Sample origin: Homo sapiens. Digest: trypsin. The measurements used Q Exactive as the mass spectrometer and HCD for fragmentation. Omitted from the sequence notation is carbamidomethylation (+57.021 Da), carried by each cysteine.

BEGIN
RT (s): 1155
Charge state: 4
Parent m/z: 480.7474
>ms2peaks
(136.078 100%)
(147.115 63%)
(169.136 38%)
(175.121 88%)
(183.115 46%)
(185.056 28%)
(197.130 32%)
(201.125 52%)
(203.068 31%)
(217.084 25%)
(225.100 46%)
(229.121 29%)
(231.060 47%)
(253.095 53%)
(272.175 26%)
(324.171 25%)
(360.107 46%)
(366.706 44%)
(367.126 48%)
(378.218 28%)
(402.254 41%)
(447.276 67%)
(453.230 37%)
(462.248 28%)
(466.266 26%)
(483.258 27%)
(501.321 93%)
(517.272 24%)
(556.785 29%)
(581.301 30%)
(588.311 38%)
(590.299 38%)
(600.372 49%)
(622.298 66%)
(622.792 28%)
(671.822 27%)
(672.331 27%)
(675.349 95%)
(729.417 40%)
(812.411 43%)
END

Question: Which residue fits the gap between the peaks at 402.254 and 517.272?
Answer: The gap comes to 115.018. The residue that fits is aspartate (D), residue mass 115.027.

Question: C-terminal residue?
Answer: Arginine, R.

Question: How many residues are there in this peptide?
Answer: The peptide is 17 residues long.

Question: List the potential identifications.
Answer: PVLHMVSSEQHSADLNR (99%)

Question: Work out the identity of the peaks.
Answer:
169.136: a(2)
175.121: y(1)
197.130: b(2)
402.254: y(3)
447.276: b(4)
517.272: y(4)
588.311: y(5)
622.298: y(11)++
671.822: y(12)++
675.349: y(6)
812.411: y(7)

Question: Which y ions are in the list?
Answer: y1, y3, y4, y5, y6, y7, y11 and y12.